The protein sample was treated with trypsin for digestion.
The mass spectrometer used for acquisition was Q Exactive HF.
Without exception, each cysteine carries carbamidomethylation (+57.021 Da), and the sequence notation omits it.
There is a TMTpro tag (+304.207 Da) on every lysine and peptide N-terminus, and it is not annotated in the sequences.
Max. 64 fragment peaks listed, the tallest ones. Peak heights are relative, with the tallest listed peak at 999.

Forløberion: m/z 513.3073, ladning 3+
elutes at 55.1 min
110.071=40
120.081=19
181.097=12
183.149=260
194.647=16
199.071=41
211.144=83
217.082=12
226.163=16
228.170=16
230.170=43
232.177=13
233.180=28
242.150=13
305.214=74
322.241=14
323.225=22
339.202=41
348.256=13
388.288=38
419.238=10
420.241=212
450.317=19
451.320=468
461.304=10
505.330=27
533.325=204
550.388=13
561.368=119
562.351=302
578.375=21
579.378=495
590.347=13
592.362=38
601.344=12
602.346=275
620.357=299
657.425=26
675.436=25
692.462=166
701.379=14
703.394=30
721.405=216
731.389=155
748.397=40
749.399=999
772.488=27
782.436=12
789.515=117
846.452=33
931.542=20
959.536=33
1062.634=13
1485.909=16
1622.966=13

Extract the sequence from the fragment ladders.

A neutral mass of 1536.900 Da follows from the precursor at m/z 513.3073 with charge 3+.

y series | from C-terminus | start H2O + H+ (19.018):
y1 451.320: +432.302 = K(+304.21)
y2 579.378: +128.058 = Q
y3 692.462: +113.084 = L/I
y4 789.515: +97.053 = P
Remainder from the last y ion to MH+: 748.39 = an unresolved gap

Reading the b ions from the N-terminus, with a proton (1.007) as the start:
b1 420.241: +419.234 = D with the terminal +304.21
b2 533.325: +113.084 = L/I
b3 620.357: +87.032 = S
b4 749.399: +129.042 = E
b5 846.452: +97.053 = P
b6 959.536: +113.084 = L/I
Gap between the last b ion and the whole peptide (MH+, less water): 560.36 = a gap that fits K(+304.21) + Q (order open)

The match is the peptide DLSEPLQK. Its calculated mass is 1536.901 Da. Caveat: nothing in these steps tells L from I.

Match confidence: 0.99
Peak identities: 183.149 int PL-CO, 199.071 int SE-H2O, 211.144 int PL, 217.082 int SE, 226.163 y1 2+, 242.150 int LQ, 305.214 whole tag, 339.202 int PLQ, 420.241 b1, 451.320 y1, 505.330 a2, 533.325 b2, 561.368 y2-H2O, 562.351 y2-NH3, 579.378 y2, 592.362 a3, 602.346 b3-H2O, 620.357 b3, 675.436 y3-NH3, 692.462 y3, 721.405 a4, 731.389 b4-H2O, 749.399 b4, 772.488 y4-NH3, 789.515 y4, 846.452 b5, 931.542 a6, 959.536 b6